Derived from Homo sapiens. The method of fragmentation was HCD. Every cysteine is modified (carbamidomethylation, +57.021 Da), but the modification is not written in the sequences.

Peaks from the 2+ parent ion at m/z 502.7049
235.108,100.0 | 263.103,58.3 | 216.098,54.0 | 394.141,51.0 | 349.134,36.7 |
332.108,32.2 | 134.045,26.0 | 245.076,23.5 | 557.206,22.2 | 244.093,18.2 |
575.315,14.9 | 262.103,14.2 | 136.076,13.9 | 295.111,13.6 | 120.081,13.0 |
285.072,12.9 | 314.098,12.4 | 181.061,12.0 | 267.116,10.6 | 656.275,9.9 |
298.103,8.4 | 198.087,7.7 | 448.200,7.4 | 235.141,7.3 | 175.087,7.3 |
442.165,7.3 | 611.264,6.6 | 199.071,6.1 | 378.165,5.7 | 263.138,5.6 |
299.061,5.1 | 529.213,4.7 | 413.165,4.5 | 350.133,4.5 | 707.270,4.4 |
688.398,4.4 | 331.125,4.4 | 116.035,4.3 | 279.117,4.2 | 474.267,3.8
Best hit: DFMYVSQD
Estimated confidence: 0.99
Molecular formula: C44H61N9O16S
Calculated monoisotopic mass: 1003.3957 Da
Precursor error: -0.4 ppm
Neutral mass: 1003.395 Da
Ion assignments:
235.108,100.0 = a2 | 263.103,58.3 = b2 | 216.098,54.0 = int(SQ) | 394.141,51.0 = b3 | 349.134,36.7 = y3 |
332.108,32.2 = y3-NH3 | 134.045,26.0 = y1 | 245.076,23.5 = y2-NH3 | 557.206,22.2 = b4 | 244.093,18.2 = y2-H2O |
575.315,14.9 = ? | 262.103,14.2 = y2 | 136.076,13.9 = imm(Y) | 295.111,13.6 = int(MY) | 120.081,13.0 = imm(F) |
285.072,12.9 = ? | 314.098,12.4 = ? | 181.061,12.0 = ? | 267.116,10.6 = int(MY-CO) | 656.275,9.9 = b5 |
298.103,8.4 = ? | 198.087,7.7 = int(SQ-H2O) | 448.200,7.4 = y4 | 235.141,7.3 = ? | 175.087,7.3 = ? |
442.165,7.3 = ? | 611.264,6.6 = y5 | 199.071,6.1 = ? | 378.165,5.7 = ? | 263.138,5.6 = int(YV) |
299.061,5.1 = ? | 529.213,4.7 = a4 | 413.165,4.5 = ? | 350.133,4.5 = ? | 707.270,4.4 = ? |
688.398,4.4 = ? | 331.125,4.4 = y3-H2O | 116.035,4.3 = y1-H2O | 279.117,4.2 = int(FM) | 474.267,3.8 = ?